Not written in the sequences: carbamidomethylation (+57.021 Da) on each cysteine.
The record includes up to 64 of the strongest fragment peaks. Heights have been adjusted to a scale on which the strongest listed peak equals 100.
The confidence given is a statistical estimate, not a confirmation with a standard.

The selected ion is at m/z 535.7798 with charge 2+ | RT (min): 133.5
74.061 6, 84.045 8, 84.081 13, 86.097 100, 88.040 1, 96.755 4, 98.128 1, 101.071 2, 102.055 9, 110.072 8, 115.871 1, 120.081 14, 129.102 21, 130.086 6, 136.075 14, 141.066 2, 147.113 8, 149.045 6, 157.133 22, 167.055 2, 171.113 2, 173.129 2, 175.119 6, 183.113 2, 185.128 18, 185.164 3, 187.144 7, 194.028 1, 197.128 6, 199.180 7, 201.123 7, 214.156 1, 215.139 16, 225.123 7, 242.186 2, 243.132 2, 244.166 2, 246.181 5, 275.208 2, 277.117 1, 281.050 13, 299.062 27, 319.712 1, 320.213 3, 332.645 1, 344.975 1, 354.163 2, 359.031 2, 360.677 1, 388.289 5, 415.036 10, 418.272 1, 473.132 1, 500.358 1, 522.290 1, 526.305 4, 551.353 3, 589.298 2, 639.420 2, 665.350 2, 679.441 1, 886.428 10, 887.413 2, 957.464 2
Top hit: IASGGYFEVK (98%)
Modifications: none; Calculated monoisotopic mass: 1069.5444 Da; Matched intensity: 57%; Cleavages seen: 5 of 9; Observed mass: 1069.545 Da; Order taken from the database: S3-Y6, F7-E8
Assigned peaks: 86.097 is L/I immonium, 157.133 is a2+, 129.102 is y1-H2O+, 185.128 is b2+, 136.075 is Y immonium, 120.081 is F immonium, 84.081 is K-NH3 immonium, 886.428 is y8+, 102.055 is E immonium, 147.113 is y1+, 84.045 is E-H2O immonium, 130.086 is y1-NH3+, 246.181 is y2+, 244.166 is a3+, 957.464 is y9+, 522.290 is y4+, 277.117 is FE internal

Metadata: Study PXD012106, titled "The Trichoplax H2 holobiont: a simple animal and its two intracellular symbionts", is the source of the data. The material is from Trichoplax sp. H2. Recorded for this sample: material: whole animals. The digestion used trypsin. How were the spectra acquired? On Q Exactive, using HCD.